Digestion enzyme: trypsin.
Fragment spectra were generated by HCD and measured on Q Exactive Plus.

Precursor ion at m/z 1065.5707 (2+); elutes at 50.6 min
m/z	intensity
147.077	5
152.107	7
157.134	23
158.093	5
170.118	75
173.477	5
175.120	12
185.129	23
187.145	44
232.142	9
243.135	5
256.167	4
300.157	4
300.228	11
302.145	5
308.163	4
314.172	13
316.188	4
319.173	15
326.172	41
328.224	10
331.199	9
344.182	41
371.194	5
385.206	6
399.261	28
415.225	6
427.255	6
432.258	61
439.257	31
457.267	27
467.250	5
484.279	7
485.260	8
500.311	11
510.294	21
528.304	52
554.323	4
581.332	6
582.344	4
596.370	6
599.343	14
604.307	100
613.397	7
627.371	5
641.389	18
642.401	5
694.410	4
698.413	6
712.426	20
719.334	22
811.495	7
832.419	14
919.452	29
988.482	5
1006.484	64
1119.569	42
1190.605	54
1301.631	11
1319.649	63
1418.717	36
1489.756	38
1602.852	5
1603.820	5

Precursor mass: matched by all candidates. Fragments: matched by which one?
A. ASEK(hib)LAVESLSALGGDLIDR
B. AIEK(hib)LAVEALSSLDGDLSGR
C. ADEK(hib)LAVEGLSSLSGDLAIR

B, sequence AIEK(hib)LAVEALSSLDGDLSGR.

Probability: 90%
Fragment assignments:
175.120 → y1
232.142 → y2
319.173 → y3
432.258 → y4
604.307 → y6
719.334 → y7
832.419 → y8
919.452 → y9
1006.484 → y10
1119.569 → y11
1190.605 → y12
1319.649 → y13
1418.717 → y14
1489.756 → y15
1602.852 → y16
185.129 → b2
314.172 → b3
528.304 → b4
641.389 → b5
712.426 → b6
811.495 → b7
158.093 → y1-NH3
302.145 → y3-NH3
988.482 → y10-H2O
1301.631 → y13-H2O
510.294 → b4-H2O
694.410 → b6-H2O
554.323 → b10-NH3 2+
157.134 → a2
500.311 → a4
613.397 → a5
243.135 → internal IE
300.157 → internal AVE
300.228 → internal K(hib)L-CO
316.188 → internal EK(hib)-CO
326.172 → internal EK(hib)-H2O
328.224 → internal K(hib)L
344.182 → internal EK(hib)
371.194 → internal AVEA
399.261 → internal K(hib)LA
439.257 → internal IEK(hib)-H2O
457.267 → internal IEK(hib)